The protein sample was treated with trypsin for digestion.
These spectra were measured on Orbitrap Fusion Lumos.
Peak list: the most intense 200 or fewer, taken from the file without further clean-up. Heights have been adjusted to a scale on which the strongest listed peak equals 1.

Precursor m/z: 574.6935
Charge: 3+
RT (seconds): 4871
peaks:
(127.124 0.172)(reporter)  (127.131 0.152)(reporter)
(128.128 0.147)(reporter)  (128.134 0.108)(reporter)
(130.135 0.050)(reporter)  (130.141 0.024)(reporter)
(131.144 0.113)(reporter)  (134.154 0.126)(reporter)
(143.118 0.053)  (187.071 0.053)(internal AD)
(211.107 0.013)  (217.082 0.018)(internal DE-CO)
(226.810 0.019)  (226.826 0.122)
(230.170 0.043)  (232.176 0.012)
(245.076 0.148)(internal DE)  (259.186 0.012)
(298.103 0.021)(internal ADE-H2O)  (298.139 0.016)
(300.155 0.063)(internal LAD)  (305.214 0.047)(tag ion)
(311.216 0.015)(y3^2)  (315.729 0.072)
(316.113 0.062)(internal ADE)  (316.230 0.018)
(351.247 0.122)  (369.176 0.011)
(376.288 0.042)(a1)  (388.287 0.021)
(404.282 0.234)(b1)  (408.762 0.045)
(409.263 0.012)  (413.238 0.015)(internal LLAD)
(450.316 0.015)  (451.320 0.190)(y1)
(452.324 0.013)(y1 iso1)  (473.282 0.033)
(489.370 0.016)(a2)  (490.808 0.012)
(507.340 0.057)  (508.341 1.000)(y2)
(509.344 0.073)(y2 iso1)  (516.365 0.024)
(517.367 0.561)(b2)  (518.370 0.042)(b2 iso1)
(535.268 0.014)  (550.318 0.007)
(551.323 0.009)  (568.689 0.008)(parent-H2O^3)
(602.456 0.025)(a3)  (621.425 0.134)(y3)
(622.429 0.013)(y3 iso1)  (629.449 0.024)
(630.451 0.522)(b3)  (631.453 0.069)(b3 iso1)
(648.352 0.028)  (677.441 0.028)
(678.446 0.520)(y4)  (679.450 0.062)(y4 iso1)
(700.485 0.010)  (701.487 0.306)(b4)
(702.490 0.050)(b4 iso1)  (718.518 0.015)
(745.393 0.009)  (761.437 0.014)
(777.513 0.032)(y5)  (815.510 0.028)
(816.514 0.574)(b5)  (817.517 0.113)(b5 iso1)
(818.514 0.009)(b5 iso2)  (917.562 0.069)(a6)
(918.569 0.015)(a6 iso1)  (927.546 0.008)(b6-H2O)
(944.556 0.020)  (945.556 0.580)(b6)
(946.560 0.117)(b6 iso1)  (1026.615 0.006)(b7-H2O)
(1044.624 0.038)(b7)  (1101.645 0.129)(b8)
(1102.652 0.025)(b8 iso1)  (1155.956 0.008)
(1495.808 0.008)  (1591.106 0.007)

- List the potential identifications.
  (tmtpro)-VLLADEVGLGK(tmtpro)
Probability: 95%

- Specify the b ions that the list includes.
  b1, b2, b3, b4, b5, b6, b7 and b8.

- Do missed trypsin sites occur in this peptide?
  No site was missed.